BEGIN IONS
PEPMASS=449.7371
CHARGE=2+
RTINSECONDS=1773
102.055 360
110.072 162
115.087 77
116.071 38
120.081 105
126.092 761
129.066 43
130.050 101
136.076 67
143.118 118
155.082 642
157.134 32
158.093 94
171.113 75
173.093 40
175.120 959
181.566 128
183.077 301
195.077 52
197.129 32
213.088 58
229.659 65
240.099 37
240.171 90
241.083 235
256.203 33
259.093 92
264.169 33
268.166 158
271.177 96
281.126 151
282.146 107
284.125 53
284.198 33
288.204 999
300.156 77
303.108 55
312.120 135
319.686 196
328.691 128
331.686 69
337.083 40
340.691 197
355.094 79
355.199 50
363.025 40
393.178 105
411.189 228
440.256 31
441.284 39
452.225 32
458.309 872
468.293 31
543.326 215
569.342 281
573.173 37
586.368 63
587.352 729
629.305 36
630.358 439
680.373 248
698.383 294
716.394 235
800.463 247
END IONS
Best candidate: [Gln->pyro-Glu]-QAEEK[Acetyl]LR, probability 99%
Mass error: +4.5 ppm | Share of listed intensity explained: 65% | Cleavages seen: 5 of 6 | Source protein: Aspartokinase (HOM3, P10869) | Residues: 420-426 | Organism: Saccharomyces cerevisiae | Neutral mass: 897.460 Da | Order not shown by the fragments: Q1-A2
Peak assignments: 102.055 [E immonium] | 126.092 [K(ac)-NH3 immonium] | 143.118 [K(ac) immonium] | 155.082 [a2] | 158.093 [y1-NH3] | 175.120 [y1] | 183.077 [b2] | 241.083 [int EE-H2O] | 256.203 [int K[Acetyl]L-CO] | 259.093 [int EE] | 271.177 [y2-NH3] | 282.146 [int EK[Acetyl]-H2O] | 284.125 [a3] | 284.198 [int K[Acetyl]L] | 288.204 [y2] | 300.156 [int EK[Acetyl]] | 312.120 [b3] | 441.284 [y3-NH3] | 458.309 [y3] | 569.342 [y4-H2O] | 587.352 [y4] | 698.383 [y5-H2O] | 716.394 [y5]

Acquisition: The sample analysed here came from Saccharomyces cerevisiae. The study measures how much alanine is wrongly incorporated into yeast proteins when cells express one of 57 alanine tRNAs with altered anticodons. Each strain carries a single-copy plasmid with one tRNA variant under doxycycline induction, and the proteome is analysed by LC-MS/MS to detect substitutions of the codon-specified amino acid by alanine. Sample conditions: material: cells; medium: medium lacking leucine and uracil. Digestion of the proteins employed trypsin. Instrument used: Orbitrap Eclipse. Fragmentation used: HCD.